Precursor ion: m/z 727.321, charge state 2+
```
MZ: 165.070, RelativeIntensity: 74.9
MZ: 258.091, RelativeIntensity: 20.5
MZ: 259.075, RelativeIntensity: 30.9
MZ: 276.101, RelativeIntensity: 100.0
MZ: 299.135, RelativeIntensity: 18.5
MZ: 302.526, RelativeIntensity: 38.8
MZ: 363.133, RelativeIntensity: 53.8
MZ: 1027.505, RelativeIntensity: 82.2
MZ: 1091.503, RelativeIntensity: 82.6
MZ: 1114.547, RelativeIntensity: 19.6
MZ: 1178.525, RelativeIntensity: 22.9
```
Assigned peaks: 276.10 b2; 1091.50 y9; 1027.51 y9-CH4SO; 363.13 b3; 259.08 b2-NH3; 1178.53 y10; 258.09 b2-H2O; 299.14 b3-CH4SO
Suggested sequence: M[+15.9949]QSPETAEEM[+15.9949]LR
Confidence in the match: about even, 60%
Observed mass: 1452.627 Da

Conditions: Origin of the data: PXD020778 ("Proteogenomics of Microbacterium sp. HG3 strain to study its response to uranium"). This one is from Microbacterium sp. Sample details: strain: HG3. Enzyme used for proteolysis: trypsin. The measurements were made on Q Exactive HF.